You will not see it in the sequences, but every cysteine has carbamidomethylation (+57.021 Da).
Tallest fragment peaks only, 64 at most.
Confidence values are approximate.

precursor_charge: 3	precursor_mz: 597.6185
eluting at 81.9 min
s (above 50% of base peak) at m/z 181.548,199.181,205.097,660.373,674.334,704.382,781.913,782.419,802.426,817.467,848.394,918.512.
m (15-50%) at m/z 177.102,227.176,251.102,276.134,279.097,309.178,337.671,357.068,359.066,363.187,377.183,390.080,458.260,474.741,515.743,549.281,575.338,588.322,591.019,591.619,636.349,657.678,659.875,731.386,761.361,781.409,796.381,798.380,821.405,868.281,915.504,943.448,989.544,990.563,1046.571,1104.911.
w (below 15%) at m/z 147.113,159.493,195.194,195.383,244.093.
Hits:
- KGFGFVCFSSPEEATK [strong]
Elemental formula: C81H119N19O25S; Theoretical neutral mass: 1789.8345 Da; Matched intensity: 19%; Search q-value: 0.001; Neutral mass: 1789.834 Da; Order not shown by the fragments: K1-V6, P11-T15
Annotation:
mz,ion
147.113,y1
337.671,y6(2+)
515.743,b9(2+)
591.619,prec-18(3+)
636.349,b6
674.334,y6
761.361,y7
796.381,b7
848.394,y8
943.448,b8

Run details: The sample comes from Mus musculus. Sample details: strain: immortalized bone-marrow-derived macrophages (iBMDM); material: cells; genotype: AOAH knockout; treatment: Pam3CSK4 priming then transfected Kdo2-lipid A (double stimulation); time: 6 h priming then 24 h transfection. Digested with trypsin. Fragmentation was carried out by HCD, with LTQ Orbitrap Elite as the instrument.